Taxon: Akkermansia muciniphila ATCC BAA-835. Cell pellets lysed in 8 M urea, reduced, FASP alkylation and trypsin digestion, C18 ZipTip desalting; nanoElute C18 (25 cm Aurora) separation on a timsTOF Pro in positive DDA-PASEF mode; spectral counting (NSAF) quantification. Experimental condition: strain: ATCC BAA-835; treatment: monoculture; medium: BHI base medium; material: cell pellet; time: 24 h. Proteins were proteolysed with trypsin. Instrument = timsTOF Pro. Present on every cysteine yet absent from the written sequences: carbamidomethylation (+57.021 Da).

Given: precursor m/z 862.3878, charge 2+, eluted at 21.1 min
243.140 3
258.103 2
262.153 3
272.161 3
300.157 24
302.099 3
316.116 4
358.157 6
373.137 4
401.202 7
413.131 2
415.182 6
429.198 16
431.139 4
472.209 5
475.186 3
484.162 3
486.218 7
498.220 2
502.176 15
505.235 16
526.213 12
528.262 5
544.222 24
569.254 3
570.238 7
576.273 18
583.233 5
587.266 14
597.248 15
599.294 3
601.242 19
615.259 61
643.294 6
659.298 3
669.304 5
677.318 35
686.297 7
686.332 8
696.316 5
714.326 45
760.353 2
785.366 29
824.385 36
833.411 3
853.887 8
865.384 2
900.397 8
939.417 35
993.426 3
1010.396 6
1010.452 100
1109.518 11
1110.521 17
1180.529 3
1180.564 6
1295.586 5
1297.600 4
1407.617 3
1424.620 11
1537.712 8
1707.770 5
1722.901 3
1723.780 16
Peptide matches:
* DAIEDAVADFTANESR | confident, 99%
Modifications: none
Molecular formula: C71H110N20O30
Calculated monoisotopic mass: 1722.7697 Da
Error: -5.0 ppm
Cleavages seen: 12 of 15
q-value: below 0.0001
Protein's organism: Akkermansia muciniphila
Observed mass: 1722.761 Da
Matched peaks: 262.153 -> y(2), 272.161 -> a(3), 300.157 -> b(3), 316.116 -> internal-EDA, 401.202 -> a(4), 415.182 -> internal-EDAV, 429.198 -> b(4), 505.235 -> y(4), 526.213 -> b(5)-18, 544.222 -> b(5), 576.273 -> y(5), 587.266 -> a(6), 597.248 -> b(6)-18, 615.259 -> b(6), 659.298 -> y(6)-18, 677.318 -> y(6), 686.332 -> a(7), 696.316 -> b(7)-18, 714.326 -> b(7), 760.353 -> y(14)-18^2, 785.366 -> b(8), 824.385 -> y(7), 853.887 -> precursor-17^2, 900.397 -> b(9), 939.417 -> y(8), 993.426 -> y(9)-17, 1010.452 -> y(9), 1109.518 -> y(10), 1180.564 -> y(11), 1295.586 -> y(12), 1407.617 -> y(13)-17, 1424.620 -> y(13), 1537.712 -> y(14), 1723.780 -> precursor